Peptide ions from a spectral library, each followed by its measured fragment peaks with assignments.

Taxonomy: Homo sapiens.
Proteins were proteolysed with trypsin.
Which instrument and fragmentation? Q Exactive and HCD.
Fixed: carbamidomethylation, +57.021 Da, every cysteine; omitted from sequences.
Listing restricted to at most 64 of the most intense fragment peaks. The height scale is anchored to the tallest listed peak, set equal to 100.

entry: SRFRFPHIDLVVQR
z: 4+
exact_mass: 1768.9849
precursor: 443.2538
peakList:
- [791.429, 1.0, "b6"]
- [729.423, 11.0, "y6"]
- [684.879, 6.1, "b11 2+"]
- [672.441, 2.4]
- [671.384, 4.4]
- [670.881, 3.7]
- [635.345, 20.3, "b10 2+"]
- [621.350, 2.8]
- [614.397, 10.6, "y5"]
- [578.803, 100.0, "b9 2+"]
- [576.233, 2.1]
- [570.290, 9.6, "b9-NH3 2+"]
- [542.810, 4.4]
- [529.801, 1.1]
- [521.792, 2.6]
- [521.290, 1.3, "b8 2+"]
- [516.242, 5.1]
- [507.292, 3.0]
- [501.313, 18.9, "y4"]
- [482.234, 1.3]
- [464.748, 34.1, "b7 2+"]
- [456.235, 3.1, "b7-NH3 2+"]
- [450.751, 21.4]
- [408.563, 2.8, "y10 3+"]
- [402.245, 49.0, "y3"]
- [396.218, 2.7, "b6 2+"]
- [386.205, 33.0, "b9 3+"]
- [385.218, 2.9, "y3-NH3"]
- [338.530, 2.0]
- [310.167, 3.2, "b7 3+"]
- [304.161, 3.8]
- [303.883, 3.0]
- [303.177, 17.8, "y2"]
- [300.836, 5.5]
- [286.151, 7.6, "y2-NH3"]
- [274.158, 1.2, "b4 2+"]
- [269.124, 2.3]
- [258.624, 3.2]
- [229.118, 2.5, "int. ID"]
- [228.134, 2.9, "int. VQ"]
- [227.175, 1.0]
- [213.160, 2.0, "int. LV"]
- [201.123, 2.7, "int. ID-CO"]
- [185.165, 2.9, "int. LV-CO"]
- [175.119, 14.8, "y1"]
- [171.149, 1.1]
- [158.092, 4.7, "y1-NH3"]
- [147.113, 2.1]
- [129.102, 1.0]
- [120.081, 4.7, "imm F"]
- [110.072, 4.1, "imm H"]
Confidence: very high

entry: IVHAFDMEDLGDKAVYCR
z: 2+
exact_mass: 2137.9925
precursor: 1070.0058
peakList:
- [1926.833, 4.2, "y16"]
- [1789.788, 41.2, "y15"]
- [1772.769, 4.4, "y15-NH3"]
- [1718.751, 52.4, "y14"]
- [1700.729, 3.2, "y14-H2O"]
- [1641.798, 4.8, "b15"]
- [1571.682, 40.5, "y13"]
- [1554.657, 5.1, "y13-NH3"]
- [1472.693, 3.4]
- [1456.655, 36.6, "y12"]
- [1343.591, 9.8, "b12"]
- [1325.614, 26.4, "y11"]
- [1196.572, 28.9, "y10"]
- [1171.543, 8.5, "b10"]
- [1131.438, 5.8]
- [1081.544, 48.3, "y9"]
- [1061.496, 12.8, "p-NH3 2+"]
- [1060.998, 6.3, "p-H2O 2+"]
- [1058.461, 22.5, "b9"]
- [1052.477, 3.6]
- [1013.459, 12.3, "y17 2+"]
- [968.460, 35.2, "y8"]
- [963.926, 100.0, "y16 2+"]
- [959.390, 5.1]
- [954.921, 14.3, "y16-H2O 2+"]
- [943.433, 10.4, "b8"]
- [911.441, 8.8, "y7"]
- [895.397, 17.7, "y15 2+"]
- [859.878, 9.2, "y14 2+"]
- [846.307, 10.3]
- [814.390, 10.8, "b7"]
- [796.412, 59.2, "y6"]
- [731.279, 4.9]
- [683.350, 28.3, "b6"]
- [668.318, 18.1, "y5"]
- [602.239, 4.8]
- [597.281, 14.5, "y4"]
- [568.324, 15.1, "b5"]
- [540.328, 5.8, "a5"]
- [498.213, 23.0, "y3"]
- [471.198, 19.7, "int. HAFD"]
- [421.255, 47.4, "b4"]
- [393.260, 9.3, "a4"]
- [356.171, 6.9, "int. HAF"]
- [350.218, 97.0, "b3"]
- [338.161, 7.3]
- [336.167, 16.2]
- [335.149, 8.2, "y2"]
- [332.208, 11.0, "b3-H2O"]
- [308.171, 5.5, "int. VHA"]
- [306.229, 4.4]
- [265.130, 7.3]
- [244.166, 4.6]
- [237.134, 5.7, "int. VH"]
- [209.103, 37.1, "int. HA"]
- [185.165, 6.1, "a2"]
- [181.108, 9.9, "int. HA-CO"]
- [175.119, 10.0, "y1"]
- [118.998, 3.2]
- [118.942, 6.3]
- [118.887, 4.4]
- [110.071, 55.2, "imm H"]
- [107.156, 3.9]
- [107.101, 4.2]
Confidence: very high

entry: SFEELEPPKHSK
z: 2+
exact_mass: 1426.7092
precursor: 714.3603
peakList:
- [1193.614, 11.2, "y10"]
- [1176.560, 5.0, "b10-H2O"]
- [1175.602, 3.3, "y10-H2O"]
- [1064.571, 12.3, "y9"]
- [1046.561, 3.3, "y9-H2O"]
- [1018.506, 1.5]
- [980.623, 4.8]
- [978.429, 5.2]
- [935.528, 13.4, "y8"]
- [921.405, 2.5]
- [914.431, 2.6]
- [850.368, 5.3]
- [822.445, 11.0, "y7"]
- [804.433, 16.5, "y7-H2O"]
- [735.330, 3.6]
- [708.025, 1.4]
- [705.354, 3.4, "p-H2O 2+"]
- [697.279, 8.3]
- [696.294, 4.9]
- [693.402, 100.0, "y6"]
- [675.392, 10.0, "y6-H2O"]
- [606.277, 4.8, "b5"]
- [597.310, 4.7, "y10 2+"]
- [596.349, 6.6, "y5"]
- [588.307, 3.2, "y10-H2O 2+"]
- [588.263, 2.3, "b5-H2O"]
- [579.298, 1.4]
- [578.281, 3.8, "a5"]
- [565.307, 6.1]
- [547.297, 2.8, "int. PPKHS"]
- [532.789, 2.3, "y9 2+"]
- [523.786, 2.7, "y9-H2O 2+"]
- [499.297, 2.9, "y4"]
- [493.192, 16.5, "b4"]
- [491.316, 1.5]
- [475.183, 5.2, "b4-H2O"]
- [472.181, 4.7]
- [465.197, 3.1, "a4"]
- [442.256, 2.8]
- [415.161, 2.5]
- [406.160, 3.0, "int. FEE"]
- [387.166, 1.4]
- [372.176, 5.5, "int. EEL"]
- [371.203, 11.0, "y3"]
- [364.150, 14.0, "b3"]
- [354.165, 3.5, "int. EEL-H2O"]
- [353.192, 2.5, "y3-H2O"]
- [323.207, 11.5, "int. PPK"]
- [303.879, 2.4]
- [277.118, 3.9, "int. FE"]
- [268.092, 7.7]
- [259.092, 14.6, "int. EE"]
- [243.133, 3.6, "int. EL"]
- [241.082, 4.7, "int. EE-H2O"]
- [235.107, 24.8, "b2"]
- [234.144, 7.0, "y2"]
- [226.155, 2.9, "int. PK"]
- [207.734, 3.7]
- [207.113, 41.0, "a2"]
- [147.112, 5.0, "y1"]
- [129.102, 15.7, "y1-H2O"]
- [120.081, 7.3, "imm F"]
- [110.071, 3.1, "imm H"]
- [102.055, 3.4, "imm E"]
Confidence: very high